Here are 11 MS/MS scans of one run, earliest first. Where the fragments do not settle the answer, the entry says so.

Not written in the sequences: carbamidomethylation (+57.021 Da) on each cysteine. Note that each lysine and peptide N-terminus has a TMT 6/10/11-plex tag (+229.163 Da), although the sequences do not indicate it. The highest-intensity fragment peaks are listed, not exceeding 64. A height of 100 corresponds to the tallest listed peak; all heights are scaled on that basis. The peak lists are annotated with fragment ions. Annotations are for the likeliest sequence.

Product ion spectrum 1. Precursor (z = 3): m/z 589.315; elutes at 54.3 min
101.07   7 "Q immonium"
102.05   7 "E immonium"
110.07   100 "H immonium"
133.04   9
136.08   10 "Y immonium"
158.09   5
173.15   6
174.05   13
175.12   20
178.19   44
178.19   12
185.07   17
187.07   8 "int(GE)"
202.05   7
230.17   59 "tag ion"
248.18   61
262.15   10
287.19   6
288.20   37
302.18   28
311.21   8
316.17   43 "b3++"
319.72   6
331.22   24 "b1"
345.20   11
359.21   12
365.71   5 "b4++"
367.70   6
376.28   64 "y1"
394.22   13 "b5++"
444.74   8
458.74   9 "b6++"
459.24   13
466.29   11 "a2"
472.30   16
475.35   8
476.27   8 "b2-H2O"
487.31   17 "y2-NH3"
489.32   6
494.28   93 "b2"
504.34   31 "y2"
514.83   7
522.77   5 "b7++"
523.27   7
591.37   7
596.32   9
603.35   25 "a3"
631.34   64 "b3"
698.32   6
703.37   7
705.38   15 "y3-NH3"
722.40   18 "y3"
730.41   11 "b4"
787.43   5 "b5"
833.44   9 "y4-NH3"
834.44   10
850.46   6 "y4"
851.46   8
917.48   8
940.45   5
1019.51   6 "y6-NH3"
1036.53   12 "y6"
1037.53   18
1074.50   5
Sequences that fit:
#1 TYHVGEQW(+31.99)QK | 0.90
Bond coverage: 9 of 9

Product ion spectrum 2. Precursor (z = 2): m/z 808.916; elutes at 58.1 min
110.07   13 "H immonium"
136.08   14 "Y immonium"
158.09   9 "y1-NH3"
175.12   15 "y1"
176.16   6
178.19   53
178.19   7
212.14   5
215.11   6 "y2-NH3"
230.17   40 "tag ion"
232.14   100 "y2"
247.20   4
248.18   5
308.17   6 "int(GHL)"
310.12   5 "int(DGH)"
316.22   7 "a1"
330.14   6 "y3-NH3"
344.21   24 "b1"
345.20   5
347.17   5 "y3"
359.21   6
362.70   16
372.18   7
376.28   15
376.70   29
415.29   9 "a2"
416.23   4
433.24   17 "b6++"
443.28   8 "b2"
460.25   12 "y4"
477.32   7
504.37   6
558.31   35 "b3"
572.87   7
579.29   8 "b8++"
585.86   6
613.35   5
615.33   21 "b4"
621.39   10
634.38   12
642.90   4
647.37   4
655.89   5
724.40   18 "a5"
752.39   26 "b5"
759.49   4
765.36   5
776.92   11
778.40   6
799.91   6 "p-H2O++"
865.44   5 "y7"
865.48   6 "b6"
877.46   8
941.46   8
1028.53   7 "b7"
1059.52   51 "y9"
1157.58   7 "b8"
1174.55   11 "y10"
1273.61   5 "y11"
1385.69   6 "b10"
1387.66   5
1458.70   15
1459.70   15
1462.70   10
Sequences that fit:
#1 NVDGHLYELDGR | 0.99
Bond coverage: 11 of 11

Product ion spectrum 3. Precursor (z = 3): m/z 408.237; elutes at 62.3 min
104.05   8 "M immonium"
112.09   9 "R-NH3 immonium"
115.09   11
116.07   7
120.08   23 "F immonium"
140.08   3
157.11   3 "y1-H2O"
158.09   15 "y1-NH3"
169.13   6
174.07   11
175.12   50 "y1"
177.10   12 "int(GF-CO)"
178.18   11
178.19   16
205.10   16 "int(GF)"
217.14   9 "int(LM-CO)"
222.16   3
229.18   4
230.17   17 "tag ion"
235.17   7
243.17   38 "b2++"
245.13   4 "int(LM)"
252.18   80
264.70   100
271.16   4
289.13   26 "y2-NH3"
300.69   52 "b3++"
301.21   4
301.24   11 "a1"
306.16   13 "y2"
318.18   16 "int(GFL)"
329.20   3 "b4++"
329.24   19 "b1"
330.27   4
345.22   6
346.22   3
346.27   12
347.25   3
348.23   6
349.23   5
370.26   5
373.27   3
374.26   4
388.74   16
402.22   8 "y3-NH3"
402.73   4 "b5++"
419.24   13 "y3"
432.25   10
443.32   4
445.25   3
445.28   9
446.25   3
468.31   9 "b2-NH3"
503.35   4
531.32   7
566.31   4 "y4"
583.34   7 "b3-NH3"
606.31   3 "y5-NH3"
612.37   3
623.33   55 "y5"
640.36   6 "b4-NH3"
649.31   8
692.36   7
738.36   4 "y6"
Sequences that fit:
#1 VRN(+0.98)GFLMR | 0.99
Bond coverage: 7 of 7

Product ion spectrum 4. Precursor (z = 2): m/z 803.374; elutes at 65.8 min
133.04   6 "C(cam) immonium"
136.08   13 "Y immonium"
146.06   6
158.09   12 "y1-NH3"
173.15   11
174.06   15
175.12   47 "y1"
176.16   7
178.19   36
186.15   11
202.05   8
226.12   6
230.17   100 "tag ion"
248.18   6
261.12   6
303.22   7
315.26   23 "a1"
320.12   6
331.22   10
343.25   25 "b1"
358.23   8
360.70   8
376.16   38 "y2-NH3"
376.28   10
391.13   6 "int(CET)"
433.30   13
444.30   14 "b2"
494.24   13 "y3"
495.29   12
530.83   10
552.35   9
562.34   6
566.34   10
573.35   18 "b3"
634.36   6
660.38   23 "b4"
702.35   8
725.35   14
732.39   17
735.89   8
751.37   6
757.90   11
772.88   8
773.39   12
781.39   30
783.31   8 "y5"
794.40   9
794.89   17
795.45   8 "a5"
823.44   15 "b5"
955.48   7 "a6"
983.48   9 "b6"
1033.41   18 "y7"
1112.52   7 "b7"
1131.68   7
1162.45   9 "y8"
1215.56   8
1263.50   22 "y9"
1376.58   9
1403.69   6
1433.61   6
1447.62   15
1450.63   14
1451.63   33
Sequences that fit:
#1 LTESYCETW(+31.99)R | 0.90
Bond coverage: 8 of 9

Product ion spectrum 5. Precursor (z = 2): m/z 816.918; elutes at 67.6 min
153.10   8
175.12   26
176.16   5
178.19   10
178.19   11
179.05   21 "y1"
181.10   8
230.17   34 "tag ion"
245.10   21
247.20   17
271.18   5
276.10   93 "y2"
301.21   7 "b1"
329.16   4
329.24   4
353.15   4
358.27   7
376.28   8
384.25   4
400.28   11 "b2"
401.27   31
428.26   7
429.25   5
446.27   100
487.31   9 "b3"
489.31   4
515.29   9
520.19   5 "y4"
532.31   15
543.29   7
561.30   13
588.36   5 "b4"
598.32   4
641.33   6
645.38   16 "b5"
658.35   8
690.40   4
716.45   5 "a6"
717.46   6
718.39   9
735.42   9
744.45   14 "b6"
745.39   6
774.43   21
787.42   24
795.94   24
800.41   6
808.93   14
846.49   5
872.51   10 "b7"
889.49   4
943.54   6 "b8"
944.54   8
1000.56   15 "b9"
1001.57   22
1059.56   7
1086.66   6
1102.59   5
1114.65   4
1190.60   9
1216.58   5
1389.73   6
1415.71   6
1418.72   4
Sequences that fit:
#1 AVSTGVQAGIPM(+15.99)PC | 0.70
#2 AVSTGVQAGIP(+15.99)MPC | 0.25

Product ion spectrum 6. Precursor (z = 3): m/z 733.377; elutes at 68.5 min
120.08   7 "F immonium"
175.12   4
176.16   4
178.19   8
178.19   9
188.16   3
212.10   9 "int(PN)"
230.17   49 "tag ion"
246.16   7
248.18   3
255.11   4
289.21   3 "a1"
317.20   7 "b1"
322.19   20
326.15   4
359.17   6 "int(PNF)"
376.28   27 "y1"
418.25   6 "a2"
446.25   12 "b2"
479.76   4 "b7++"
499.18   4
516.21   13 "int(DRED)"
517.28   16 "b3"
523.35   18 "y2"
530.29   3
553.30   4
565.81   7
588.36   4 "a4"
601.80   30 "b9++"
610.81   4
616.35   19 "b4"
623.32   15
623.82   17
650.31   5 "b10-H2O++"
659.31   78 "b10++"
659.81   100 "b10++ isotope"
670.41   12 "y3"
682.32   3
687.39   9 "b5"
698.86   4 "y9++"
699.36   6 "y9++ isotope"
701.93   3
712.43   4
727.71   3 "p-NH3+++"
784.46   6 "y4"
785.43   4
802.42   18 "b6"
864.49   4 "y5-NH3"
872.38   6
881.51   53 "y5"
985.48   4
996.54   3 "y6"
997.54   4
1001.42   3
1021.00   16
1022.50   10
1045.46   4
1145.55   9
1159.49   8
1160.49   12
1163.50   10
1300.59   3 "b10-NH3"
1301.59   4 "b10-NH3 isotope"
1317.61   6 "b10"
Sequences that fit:
#1 SEAVADREDDPNFFK | 0.99
Bond coverage: 13 of 14

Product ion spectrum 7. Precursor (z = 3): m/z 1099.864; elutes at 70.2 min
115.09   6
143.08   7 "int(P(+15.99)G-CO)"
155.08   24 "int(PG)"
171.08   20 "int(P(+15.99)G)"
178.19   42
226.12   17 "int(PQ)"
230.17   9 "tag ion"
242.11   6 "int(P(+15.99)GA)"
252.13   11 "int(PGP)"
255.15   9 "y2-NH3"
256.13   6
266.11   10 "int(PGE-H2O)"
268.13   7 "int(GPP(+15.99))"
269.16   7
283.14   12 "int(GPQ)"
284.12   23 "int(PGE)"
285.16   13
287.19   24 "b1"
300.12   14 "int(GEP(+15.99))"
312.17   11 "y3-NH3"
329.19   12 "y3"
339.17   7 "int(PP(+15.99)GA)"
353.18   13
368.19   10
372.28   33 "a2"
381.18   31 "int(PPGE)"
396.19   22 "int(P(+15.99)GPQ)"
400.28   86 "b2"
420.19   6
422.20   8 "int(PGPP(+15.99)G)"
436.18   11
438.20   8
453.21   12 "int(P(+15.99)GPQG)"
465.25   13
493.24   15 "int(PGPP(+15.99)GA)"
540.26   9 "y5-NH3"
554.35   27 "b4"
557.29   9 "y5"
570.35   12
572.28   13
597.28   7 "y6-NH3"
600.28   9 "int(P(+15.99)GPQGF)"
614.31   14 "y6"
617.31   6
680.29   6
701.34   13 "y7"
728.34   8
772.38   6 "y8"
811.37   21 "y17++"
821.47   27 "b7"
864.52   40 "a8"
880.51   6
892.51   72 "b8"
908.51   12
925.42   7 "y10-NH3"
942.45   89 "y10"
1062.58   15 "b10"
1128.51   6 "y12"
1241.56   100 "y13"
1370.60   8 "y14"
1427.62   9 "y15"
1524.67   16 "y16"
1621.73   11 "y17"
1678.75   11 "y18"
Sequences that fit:
#1 GLPGPP(+15.99)GAP(+15.99)GPQGFQGPPGEP(+15.99)GEP(+15.99)GASGPMGPR | 0.50
#2 GLP(+15.99)GPPGAP(+15.99)GPQGFQGPPGEP(+15.99)GEP(+15.99)GASGPMGPR | 0.20

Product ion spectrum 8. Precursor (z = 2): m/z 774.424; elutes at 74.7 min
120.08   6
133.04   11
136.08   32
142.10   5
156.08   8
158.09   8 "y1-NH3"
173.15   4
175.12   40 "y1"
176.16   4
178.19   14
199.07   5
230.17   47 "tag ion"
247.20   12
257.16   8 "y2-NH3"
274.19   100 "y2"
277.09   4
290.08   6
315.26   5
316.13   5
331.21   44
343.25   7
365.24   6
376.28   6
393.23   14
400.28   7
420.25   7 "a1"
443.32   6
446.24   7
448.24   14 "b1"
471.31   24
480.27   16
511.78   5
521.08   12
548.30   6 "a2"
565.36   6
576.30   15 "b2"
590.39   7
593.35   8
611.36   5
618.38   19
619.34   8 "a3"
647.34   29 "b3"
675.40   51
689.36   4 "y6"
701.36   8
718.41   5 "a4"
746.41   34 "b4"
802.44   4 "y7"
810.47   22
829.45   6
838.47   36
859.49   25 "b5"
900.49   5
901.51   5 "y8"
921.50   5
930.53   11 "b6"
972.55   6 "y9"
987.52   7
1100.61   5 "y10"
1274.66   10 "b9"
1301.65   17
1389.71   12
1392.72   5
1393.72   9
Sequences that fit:
#1 W(+31.99)QAVLAQTDVR | 0.90
Bond coverage: 8 of 10

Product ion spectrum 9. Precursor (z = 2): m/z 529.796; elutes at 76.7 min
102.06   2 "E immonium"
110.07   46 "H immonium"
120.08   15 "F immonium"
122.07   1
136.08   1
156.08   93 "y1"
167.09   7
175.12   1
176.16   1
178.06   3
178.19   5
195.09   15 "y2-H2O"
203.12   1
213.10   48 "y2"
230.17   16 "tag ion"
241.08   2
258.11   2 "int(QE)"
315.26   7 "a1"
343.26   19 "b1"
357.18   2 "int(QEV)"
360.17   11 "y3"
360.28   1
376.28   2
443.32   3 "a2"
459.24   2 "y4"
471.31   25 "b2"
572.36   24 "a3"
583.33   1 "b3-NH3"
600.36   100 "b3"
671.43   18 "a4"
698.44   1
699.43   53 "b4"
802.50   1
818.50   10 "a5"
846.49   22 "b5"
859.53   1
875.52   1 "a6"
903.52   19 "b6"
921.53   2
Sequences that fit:
#1 LQEVFGH | 0.99
Bond coverage: 6 of 6

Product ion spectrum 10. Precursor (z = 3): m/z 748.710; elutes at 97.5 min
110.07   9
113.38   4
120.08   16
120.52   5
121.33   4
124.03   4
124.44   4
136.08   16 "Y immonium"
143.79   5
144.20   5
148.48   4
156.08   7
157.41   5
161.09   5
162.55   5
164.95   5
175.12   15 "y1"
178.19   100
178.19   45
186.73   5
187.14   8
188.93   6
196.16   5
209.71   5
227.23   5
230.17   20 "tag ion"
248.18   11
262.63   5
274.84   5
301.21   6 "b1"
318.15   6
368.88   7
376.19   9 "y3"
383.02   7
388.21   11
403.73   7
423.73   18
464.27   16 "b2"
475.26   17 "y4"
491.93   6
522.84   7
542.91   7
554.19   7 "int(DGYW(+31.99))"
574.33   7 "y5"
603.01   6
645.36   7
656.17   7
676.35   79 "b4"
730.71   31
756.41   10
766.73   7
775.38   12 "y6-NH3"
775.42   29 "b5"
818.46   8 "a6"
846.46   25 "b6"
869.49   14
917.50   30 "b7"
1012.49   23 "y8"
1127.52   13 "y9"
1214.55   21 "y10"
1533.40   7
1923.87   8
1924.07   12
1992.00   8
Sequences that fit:
#1 AYPDVAALSDGYW(+31.99)VVSNR | 0.90
Bond coverage: 13 of 17

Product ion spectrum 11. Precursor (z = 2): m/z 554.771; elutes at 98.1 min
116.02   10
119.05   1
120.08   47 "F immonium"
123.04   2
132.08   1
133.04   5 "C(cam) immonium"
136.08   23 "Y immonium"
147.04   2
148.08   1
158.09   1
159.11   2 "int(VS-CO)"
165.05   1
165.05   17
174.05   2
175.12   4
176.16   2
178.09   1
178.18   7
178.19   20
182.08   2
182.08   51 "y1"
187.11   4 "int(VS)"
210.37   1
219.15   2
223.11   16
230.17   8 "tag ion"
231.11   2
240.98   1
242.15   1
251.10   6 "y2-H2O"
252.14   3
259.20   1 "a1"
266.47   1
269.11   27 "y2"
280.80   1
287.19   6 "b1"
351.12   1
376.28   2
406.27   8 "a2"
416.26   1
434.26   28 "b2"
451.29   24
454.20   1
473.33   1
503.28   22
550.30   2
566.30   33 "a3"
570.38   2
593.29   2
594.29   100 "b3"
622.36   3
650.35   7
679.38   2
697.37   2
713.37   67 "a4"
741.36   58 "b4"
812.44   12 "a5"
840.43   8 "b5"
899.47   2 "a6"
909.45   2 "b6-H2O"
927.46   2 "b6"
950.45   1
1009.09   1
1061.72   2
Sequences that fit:
#1 GFCFVSY | 0.98
Bond coverage: 6 of 6

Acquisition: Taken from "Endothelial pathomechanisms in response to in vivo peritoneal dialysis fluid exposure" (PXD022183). Organism(s): Homo sapiens. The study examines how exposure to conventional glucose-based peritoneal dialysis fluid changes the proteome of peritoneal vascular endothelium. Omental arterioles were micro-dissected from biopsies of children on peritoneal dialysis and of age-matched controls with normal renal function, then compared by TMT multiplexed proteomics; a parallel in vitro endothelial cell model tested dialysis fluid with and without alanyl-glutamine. Proteins were digested with trypsin. Spectra from Q Exactive, fragmentation method HCD.